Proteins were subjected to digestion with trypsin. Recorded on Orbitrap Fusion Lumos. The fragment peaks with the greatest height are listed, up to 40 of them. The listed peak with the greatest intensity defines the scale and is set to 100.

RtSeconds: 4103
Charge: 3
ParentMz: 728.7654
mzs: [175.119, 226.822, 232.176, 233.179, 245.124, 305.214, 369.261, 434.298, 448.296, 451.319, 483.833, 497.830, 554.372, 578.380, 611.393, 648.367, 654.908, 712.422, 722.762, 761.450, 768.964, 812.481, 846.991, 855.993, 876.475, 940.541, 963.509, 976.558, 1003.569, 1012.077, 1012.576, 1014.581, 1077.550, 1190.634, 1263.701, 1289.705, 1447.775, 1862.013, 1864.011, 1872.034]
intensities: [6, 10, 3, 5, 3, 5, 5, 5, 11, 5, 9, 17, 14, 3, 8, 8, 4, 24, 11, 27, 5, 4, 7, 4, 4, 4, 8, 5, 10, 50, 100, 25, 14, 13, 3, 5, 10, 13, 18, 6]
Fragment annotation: 761.450: y7; 712.422: b8(2+); 497.830: b4(2+); 1077.550: y10; 554.372: b5(2+); 1190.634: y11; 722.762: p-H2O(3+); 448.296: b3(2+); 1447.775: y14; 611.393: b6(2+); 963.509: y9; 648.367: y6; 846.991: b11-H2O(2+); 175.119: y1; 1289.705: y12; 369.261: b1(2+); 305.214: tag ion; 768.964: b9(2+); 876.475: y8; 855.993: b11(2+); 812.481: b10(2+); 654.908: b7(2+); 245.124: y2-NH3
Peptide call: (tmtpro)-K(tmtpro)GTVLNSDISSVISR
How sure: 0.99
Mods: a TMTpro tag on the N-terminus and a TMTpro tag on K1
Elemental formula: C82[13C]14H168N22[15N]4O30
Backbone bonds with an ion: 11 of 14
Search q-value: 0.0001